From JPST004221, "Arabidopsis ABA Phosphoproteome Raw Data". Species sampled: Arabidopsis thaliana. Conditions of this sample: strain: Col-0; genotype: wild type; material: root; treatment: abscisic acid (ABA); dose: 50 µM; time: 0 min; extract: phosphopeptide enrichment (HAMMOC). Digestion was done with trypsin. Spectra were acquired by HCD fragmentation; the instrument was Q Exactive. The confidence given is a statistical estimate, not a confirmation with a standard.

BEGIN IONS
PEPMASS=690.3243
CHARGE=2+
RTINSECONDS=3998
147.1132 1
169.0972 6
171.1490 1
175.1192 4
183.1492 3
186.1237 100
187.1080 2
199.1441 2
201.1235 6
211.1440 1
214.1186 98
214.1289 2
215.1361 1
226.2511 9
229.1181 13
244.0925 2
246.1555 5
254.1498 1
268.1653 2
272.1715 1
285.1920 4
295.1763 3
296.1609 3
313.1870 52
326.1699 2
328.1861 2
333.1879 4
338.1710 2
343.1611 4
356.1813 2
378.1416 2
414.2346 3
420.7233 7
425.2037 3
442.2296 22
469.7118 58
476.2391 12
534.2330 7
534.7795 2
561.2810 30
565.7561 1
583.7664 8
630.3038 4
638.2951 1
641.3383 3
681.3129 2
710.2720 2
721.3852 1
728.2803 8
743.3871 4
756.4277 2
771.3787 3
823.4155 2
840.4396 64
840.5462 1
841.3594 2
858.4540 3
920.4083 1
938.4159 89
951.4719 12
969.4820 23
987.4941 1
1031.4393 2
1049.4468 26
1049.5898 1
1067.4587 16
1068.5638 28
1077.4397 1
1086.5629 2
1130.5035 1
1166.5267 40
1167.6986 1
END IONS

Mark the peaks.
- 186.1237: a2
- 214.1186: b2
- 938.4159: y8
- 840.4396: y8-98
- 469.7118: y8^2+
- 313.1870: b3
- 1166.5267: y10
- 561.2810: y5
- 1049.4468: y9-18
- 969.4820: y9-98
- 442.2296: b4
- 1067.4587: y9
- 229.1181: int VE
- 728.2803: y6
- 583.7664: y10^2+
- 420.7233: y8-98^2+
- 534.2330: y9^2+
- 201.1235: int VE-28
- 246.1555: y2
- 630.3038: y6-98
- 333.1879: y3
- 175.1192: y1
- 743.3871: y7-98
- 285.1920: a3
- 296.1609: b3-17
- 414.2346: a4
- 425.2037: b4-17
- 183.1492: int PI-28
- 641.3383: parent-98^2+
- 295.1763: b3-18
- 841.3594: y7
- 378.1416: int PIS(ph)
- 199.1441: int VV
- 534.7795: y10-98^2+
- 328.1861: int VVE
- 681.3129: parent-18^2+
- 710.2720: y6-18
- 326.1699: int VEP
- 171.1490: int VV-28
- 211.1440: int PI
- 920.4083: y8-18
- 721.3852: b7-98

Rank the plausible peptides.
NVVEPIS(ph)PMSAR - firm, 99%

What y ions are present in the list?
y1, y2, y3, y5, y6, y7, y8, y9 and y10.

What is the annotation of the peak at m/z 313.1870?
m/z: 313.1870 | Ion: b3 | Description: the first 3 residues (NVV), charge 1+